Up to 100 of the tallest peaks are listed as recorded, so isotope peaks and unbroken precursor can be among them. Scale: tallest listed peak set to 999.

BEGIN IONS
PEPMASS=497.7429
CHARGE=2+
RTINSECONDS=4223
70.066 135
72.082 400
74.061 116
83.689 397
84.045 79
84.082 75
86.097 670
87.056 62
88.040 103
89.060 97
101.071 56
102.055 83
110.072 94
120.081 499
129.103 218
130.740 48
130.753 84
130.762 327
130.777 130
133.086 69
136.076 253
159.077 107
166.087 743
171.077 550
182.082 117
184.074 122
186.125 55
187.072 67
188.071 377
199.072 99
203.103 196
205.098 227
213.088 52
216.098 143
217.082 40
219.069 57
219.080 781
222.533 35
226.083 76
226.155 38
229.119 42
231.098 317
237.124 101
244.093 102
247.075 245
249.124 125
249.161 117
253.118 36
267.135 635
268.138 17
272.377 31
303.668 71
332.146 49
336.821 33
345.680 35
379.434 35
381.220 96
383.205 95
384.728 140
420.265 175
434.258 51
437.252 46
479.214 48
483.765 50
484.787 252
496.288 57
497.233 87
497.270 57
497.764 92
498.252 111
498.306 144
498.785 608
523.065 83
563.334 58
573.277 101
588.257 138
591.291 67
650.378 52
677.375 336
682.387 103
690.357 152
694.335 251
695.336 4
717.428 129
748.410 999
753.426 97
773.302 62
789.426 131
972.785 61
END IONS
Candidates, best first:
* DMANRIGAF [0.99]
Modifications: none; Elemental formula: C42H67N13O13S; Calculated mass: 993.4702 Da; Bond coverage: 6 of 8; Taxon: Homo sapiens; Measured neutral mass: 993.471 Da; Order not fixed by the main ion series: D1-M2, I6-G7
Fragment ions: 86.097 [immonium L/I], 87.056 [immonium N], 88.040 [a1], 120.081 [immonium F], 166.087 [y1], 219.080 [a2], 237.124 [y2], 247.075 [b2], 563.334 [y5], 588.257 [b5], 677.375 [y6], 748.410 [y7]

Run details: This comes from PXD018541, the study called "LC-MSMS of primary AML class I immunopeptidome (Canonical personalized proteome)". Organism(s): Homo sapiens. These peptides were analyzed without prior protease digestion. The mass spectrometer used for acquisition was Q Exactive HF.